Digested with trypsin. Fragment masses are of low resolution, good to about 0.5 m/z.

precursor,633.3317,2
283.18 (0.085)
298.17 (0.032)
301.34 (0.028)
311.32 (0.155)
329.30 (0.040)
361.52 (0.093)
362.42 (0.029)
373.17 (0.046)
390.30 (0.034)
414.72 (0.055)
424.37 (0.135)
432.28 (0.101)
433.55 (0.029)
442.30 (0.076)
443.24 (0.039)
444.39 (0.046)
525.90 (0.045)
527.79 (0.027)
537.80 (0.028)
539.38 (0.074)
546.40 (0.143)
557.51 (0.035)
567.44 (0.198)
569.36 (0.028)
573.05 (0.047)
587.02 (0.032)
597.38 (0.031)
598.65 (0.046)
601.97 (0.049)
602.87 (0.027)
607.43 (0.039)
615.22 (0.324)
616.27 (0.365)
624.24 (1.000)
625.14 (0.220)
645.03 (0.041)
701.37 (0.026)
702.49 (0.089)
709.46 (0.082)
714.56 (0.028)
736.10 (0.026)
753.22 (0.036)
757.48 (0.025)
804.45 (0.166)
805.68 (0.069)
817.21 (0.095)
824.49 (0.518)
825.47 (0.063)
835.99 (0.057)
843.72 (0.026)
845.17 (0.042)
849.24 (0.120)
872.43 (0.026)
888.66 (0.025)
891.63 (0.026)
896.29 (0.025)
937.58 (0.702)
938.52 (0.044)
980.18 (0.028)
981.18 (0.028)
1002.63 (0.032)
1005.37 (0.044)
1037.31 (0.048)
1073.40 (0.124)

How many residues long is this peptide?
A total of 12 residues.

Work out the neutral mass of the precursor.
M = (m/z − 1.00728) × 2 = 1264.649 Da.

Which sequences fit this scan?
{"GGTIIDYNGTVR": 0.99}

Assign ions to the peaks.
{"432.28": "y(4)", "546.40": "y(5)", "709.46": "y(6)", "824.49": "y(7)", "937.58": "y(8)", "525.90": "y(9)++", "329.30": "b(4)", "442.30": "b(5)", "557.51": "b(6)", "891.63": "b(9)", "567.44": "y(10)-H2O++", "311.32": "b(4)-H2O", "424.37": "b(5)-H2O", "539.38": "b(6)-H2O", "702.49": "b(7)-H2O", "301.34": "a(4)", "624.24": "prec-H2O++", "825.47": "y(7) iso1", "938.52": "y(8) iso1"}

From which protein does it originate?
UTP--glucose-1-phosphate uridylyltransferase (M408DRAFT_9163, A0A0C3ASZ1), residues 189 to 200.

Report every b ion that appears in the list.
b4, b5, b6 and b9.